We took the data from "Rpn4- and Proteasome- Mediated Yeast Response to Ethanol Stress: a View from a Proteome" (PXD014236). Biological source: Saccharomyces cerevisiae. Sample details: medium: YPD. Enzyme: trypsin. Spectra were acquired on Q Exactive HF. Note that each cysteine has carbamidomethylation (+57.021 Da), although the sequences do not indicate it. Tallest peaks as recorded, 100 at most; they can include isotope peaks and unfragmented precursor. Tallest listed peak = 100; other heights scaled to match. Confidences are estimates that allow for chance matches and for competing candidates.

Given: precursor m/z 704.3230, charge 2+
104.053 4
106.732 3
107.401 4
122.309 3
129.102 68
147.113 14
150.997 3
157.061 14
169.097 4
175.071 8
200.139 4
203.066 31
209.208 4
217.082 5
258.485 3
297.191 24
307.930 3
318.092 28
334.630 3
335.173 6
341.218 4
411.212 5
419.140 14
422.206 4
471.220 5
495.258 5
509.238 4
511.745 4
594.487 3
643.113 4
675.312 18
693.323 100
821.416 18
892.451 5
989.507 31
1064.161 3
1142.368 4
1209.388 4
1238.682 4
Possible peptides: {"SDDTPAKPSSSGMK": "confident, 99%"}
Modifications: none; Formula: C56H94N16O24S; Theoretical neutral mass: 1406.6348 Da; Error: -2.4 ppm; Explained intensity: 84%; Cleavages seen: 10 of 13; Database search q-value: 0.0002; Organism: Saccharomyces cerevisiae; Neutral mass: 1406.631 Da
Fragment assignments: 104.05 (Imm-M); 129.10 (y1-H2O); 147.11 (y1); 169.10 (PA internal); 175.07 (a2); 200.14 (AK internal); 203.07 (b2); 217.08 (DT internal); 297.19 (PAK internal); 318.09 (b3); 335.17 (y3); 411.21 (y8++); 419.14 (b4); 422.21 (y4); 495.26 (y10++); 509.24 (y5); 675.31 (y7-H2O); 693.32 (y7); 821.42 (y8); 892.45 (y9); 989.51 (y10)